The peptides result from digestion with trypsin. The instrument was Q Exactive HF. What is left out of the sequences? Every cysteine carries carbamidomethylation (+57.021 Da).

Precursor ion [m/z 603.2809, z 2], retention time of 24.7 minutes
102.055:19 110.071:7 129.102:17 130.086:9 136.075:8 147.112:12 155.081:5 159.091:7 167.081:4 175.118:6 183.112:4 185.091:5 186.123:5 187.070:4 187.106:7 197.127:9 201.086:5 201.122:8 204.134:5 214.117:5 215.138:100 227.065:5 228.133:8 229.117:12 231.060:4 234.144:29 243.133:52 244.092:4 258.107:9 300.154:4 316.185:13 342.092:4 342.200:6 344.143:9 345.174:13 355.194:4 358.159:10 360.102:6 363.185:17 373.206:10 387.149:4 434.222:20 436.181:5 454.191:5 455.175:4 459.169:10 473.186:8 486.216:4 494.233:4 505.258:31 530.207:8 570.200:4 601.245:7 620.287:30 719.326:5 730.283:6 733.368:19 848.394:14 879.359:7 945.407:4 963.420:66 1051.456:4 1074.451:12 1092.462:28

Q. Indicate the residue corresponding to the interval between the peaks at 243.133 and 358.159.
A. The gap equals 115.026 and corresponds to aspartate (D), which has a residue mass of 115.027.

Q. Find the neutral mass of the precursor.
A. Using (m/z − 1.00728) × 2, the mass is 1204.547 Da.

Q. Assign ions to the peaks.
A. 147.112 y(1), 234.144 y(2), 363.185 y(3), 434.222 y(4), 505.258 y(5), 620.287 y(6), 733.368 y(7), 848.394 y(8), 963.420 y(9), 1092.462 y(10), 243.133 b(2), 358.159 b(3), 473.186 b(4), 129.102 y(1)-H2O, 130.086 y(1)-NH3, 345.174 y(3)-H2O, 945.407 y(9)-H2O, 1074.451 y(10)-H2O, 455.175 b(4)-H2O, 215.138 a(2), 187.070 int DA, 201.086 int AE, 201.122 int DL-CO, 229.117 int DL, 231.060 int DD, 258.107 int DAA, 300.154 int LDA, 342.092 int EDD-H2O, 344.143 int DDL, 360.102 int EDD, 387.149 int DAAE, 459.169 int DDLD, 102.055 immonium E

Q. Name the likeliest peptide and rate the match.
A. LEDDLDAAESK 99%

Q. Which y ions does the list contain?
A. y1, y2, y3, y4, y5, y6, y7, y8, y9 and y10.

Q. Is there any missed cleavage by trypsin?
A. No.

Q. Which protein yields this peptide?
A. Tropomyosin-like (LOC116303629, A0A6P8IPS3, Actinia tenebrosa), residues 53 to 63.